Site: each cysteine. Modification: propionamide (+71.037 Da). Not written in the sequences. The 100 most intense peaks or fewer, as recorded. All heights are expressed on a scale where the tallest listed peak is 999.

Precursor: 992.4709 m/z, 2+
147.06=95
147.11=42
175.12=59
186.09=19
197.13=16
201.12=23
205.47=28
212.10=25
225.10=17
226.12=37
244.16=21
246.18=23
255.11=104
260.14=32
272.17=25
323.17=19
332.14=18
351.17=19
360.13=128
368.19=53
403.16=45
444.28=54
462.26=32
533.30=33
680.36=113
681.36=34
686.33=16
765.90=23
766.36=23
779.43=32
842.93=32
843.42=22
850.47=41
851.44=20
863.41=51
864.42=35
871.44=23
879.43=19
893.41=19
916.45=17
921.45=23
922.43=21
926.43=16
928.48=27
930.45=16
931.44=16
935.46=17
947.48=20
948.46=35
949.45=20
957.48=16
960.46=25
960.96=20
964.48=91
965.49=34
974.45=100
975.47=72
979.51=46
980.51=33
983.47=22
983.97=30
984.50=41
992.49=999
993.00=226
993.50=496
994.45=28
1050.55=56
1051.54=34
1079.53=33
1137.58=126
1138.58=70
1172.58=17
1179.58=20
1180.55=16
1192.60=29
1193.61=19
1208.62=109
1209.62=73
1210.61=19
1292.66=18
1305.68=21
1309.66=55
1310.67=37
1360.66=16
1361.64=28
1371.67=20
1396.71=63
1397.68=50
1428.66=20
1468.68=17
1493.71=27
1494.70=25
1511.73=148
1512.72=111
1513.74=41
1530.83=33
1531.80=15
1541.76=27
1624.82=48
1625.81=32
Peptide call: ANCIDSTASAEAVFASEVK
ID confidence: 0.99
Calculated mass: 1982.9255 Da
Error: +0.9 ppm
Matched intensity: 32%
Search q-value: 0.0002
From protein: rRNA 2'-O-methyltransferase fibrillarin (FBL, P22087)
Species: Homo sapiens
Fragment matches: y1 147.11 | b2 186.09 | y2 246.18 | a3 332.14 | b3 360.13 | CID internal 403.16 | y4 462.26 | y5 533.30 | y6 680.36 | y6 13C 681.36 | y7 779.43 | y8 850.47 | y9 979.51 | y9 13C 980.51 | precursor-H2O++ 983.47 | precursor-NH3++ 983.97 | y10 1050.55 | y10 13C 1051.54 | y11 1137.58 | y11 13C 1138.58 | y12 1208.62 | y12 13C 1209.62 | y13-NH3 1292.66 | y13 1309.66 | y13 13C 1310.67 | y14 1396.71 | y15-H2O 1493.71 | y15-H2O 13C 1494.70 | y15 1511.73 | y15 13C 1512.72 | y15 13C2 1513.74 | y16 1624.82 | y16 13C 1625.81

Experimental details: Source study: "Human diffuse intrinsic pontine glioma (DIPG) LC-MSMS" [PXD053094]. The sample was sourced from Homo sapiens. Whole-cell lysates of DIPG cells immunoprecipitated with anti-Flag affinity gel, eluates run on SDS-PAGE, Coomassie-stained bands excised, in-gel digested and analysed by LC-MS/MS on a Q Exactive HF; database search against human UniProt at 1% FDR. Sample details: material: anti-Flag immunoprecipitate from whole-cell lysate; extract: Flag affinity pull-down, SDS-PAGE gel bands. The proteins were cleaved with trypsin. MS/MS on Q Exactive HF, fragmentation by HCD.